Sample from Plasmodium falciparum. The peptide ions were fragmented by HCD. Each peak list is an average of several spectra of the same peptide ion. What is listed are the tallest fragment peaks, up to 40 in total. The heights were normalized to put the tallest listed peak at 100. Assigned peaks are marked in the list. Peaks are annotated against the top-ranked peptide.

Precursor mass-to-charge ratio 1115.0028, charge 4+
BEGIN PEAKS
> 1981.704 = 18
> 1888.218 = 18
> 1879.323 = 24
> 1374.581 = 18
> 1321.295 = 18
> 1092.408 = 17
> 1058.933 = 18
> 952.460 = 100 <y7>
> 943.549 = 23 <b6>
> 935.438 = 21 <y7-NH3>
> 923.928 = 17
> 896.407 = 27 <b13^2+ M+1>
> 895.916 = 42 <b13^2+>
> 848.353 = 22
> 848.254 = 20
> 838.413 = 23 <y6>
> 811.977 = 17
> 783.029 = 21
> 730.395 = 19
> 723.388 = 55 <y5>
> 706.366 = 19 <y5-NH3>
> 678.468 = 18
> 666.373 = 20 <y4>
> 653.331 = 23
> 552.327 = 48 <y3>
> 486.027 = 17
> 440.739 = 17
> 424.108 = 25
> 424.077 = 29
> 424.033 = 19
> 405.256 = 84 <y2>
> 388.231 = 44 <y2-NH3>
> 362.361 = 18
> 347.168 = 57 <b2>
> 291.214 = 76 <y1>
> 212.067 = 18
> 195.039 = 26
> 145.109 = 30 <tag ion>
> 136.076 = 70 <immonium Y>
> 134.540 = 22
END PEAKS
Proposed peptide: [iTRAQ4plex]-SDPNK[iTRAQ4plex]IC[Carbamidomethyl]SNEQNDITNNNTYDNMELYENDGNFNK[iTRAQ4plex]
ID confidence: 90%
Runners-up: -
Modified residues: an iTRAQ 4-plex tag on the N-terminus, an iTRAQ 4-plex tag on K5, carbamidomethylation on C7 and an iTRAQ 4-plex tag on K34
Elemental formula: C176[13C]9H282N51[15N]3O70S2
Calculated monoisotopic mass: 4455.9821 Da
Share of listed intensity explained: 60%
Order not fixed by the main ion series: S1-D2, P3-I6, C7-D13, I14-E27